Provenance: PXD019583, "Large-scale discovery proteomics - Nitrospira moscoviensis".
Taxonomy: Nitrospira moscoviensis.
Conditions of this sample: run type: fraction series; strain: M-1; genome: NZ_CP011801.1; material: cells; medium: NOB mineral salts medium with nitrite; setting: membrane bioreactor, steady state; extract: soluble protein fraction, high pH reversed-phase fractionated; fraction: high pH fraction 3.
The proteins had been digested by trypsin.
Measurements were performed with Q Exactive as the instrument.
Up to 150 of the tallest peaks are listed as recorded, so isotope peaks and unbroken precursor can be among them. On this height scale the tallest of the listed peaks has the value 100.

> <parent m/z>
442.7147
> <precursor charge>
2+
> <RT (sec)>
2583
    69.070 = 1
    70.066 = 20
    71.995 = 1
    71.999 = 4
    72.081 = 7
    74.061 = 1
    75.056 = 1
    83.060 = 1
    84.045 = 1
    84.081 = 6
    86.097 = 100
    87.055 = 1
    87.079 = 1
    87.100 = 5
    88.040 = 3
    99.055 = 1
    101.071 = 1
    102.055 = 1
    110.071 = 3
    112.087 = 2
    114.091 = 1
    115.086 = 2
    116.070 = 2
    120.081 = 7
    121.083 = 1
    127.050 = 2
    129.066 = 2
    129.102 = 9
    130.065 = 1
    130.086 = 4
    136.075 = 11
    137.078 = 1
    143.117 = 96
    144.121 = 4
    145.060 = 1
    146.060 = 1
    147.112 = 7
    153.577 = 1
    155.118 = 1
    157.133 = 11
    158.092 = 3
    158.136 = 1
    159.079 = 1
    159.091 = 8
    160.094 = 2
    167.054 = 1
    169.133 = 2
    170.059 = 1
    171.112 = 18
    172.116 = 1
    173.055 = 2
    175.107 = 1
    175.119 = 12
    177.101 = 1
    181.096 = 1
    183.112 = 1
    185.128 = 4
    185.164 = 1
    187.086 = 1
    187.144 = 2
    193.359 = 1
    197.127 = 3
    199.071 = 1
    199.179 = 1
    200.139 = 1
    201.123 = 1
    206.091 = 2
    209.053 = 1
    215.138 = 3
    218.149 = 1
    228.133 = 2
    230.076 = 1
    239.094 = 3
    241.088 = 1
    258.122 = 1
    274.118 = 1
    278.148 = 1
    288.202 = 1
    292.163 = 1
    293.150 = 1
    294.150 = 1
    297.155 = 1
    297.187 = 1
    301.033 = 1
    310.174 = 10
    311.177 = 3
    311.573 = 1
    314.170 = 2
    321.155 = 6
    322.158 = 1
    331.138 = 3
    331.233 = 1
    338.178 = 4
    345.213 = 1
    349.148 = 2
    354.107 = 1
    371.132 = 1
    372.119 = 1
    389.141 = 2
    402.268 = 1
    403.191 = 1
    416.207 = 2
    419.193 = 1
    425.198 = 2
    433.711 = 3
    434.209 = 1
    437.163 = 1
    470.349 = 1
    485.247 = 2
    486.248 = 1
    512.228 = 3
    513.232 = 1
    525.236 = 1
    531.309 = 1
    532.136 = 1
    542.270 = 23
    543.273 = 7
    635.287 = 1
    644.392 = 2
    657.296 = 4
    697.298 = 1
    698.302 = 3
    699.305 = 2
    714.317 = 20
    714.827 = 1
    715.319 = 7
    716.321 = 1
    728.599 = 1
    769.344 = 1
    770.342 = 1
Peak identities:
86.097	L/I immonium
143.117	a2
542.270	y4
714.317	y6
171.112	b2
175.119	y1
136.075	Y immonium
120.081	F immonium
543.273	y4 isotope
715.319	y6 isotope
321.155	y2-17
87.100	L/I immonium isotope
144.121	a2 isotope
657.296	y5
338.178	y2
433.711	parent-18(2+)
88.040	D immonium
158.092	y1-17
112.087	R-17 immonium
228.133	b3
173.055	internal GD
349.148	y6-17(2+)
485.247	y3
172.116	b2 isotope
716.321	y6 2nd isotope
145.060	internal GD-28
230.076	internal GDG
434.209	parent-18(2+) isotope
121.083	F immonium isotope
486.248	y3 isotope
200.139	a3
322.158	y2-17 isotope
137.078	Y immonium isotope
Top hit: GLGDGFYR, 99%
Modified residues: none
Formula: C40H57N11O12
Monoisotopic mass: 883.4188 Da
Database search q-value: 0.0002
From protein: Putative aminotransferase, PLP-dependent (yfdZ, A0A0K2GIQ6)
Neutral mass: 883.415 Da
Order taken from the database: G1-L2